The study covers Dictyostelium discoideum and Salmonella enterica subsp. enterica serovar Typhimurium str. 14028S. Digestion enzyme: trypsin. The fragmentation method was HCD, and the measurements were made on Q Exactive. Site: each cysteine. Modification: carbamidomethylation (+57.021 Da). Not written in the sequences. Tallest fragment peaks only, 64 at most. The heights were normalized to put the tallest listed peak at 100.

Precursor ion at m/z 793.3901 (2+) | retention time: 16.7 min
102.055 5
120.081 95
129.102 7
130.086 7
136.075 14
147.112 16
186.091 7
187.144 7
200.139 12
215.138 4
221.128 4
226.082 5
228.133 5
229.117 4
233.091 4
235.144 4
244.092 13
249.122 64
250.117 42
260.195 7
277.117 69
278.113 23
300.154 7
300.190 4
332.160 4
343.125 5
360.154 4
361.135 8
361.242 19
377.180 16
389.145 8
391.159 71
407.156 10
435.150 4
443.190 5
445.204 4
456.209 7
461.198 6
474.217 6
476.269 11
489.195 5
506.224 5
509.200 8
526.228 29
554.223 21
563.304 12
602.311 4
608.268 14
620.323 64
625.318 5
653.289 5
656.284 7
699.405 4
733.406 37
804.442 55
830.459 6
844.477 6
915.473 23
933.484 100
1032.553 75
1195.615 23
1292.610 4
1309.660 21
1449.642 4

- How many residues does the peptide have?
  Peptide length = 14 residues.

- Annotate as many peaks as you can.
  y1 +K	147.112
y2 +I	260.195
y3 +T	361.242
y4 +D	476.269
y5 +S	563.304
y6 +G	620.323
y7 +L	733.406
y8 +A	804.442
y9 +E	933.484
y10 +V	1032.553
y11 +Y	1195.615
y12 +N	1309.660
b2 +FE	277.117
b3 +N	391.159
b4 +Y	554.223
b5 +V	653.289
y1-H2O	129.102
y1-NH3	130.086
y6-H2O	602.311
y9-H2O	915.473
a2	249.122
a4	526.228
internal TI-CO	187.144
internal TI	215.138
internal EN-H2O	226.082
internal VE	229.117
internal EN	244.092
internal NY-CO	250.117
internal NY	278.113
internal VEA	300.154
internal GSDT	361.135
internal NYV	377.180
internal ENY-H2O	389.145
internal ENY	407.156
internal ENYV	506.224
imm. E	102.055
imm. F	120.081
imm. Y	136.075

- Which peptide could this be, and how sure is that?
  FENYVEALGSDTIK
How sure: very high
Also possible: none found

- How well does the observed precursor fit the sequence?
  Calculation gives m/z 793.3909, hence an error of -0.9 ppm.

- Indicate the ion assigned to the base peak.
  Identity of m/z 933.484: y9 - the last 9 residues (EALGSDTIK), charge 1+.

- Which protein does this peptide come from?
  Major vault protein beta (mvpB, P54659, Dictyostelium discoideum), residues 781 to 794.

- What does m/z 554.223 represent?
  At m/z 554.223 the ion is b4, which denotes the first 4 residues (FENY), charge 1+.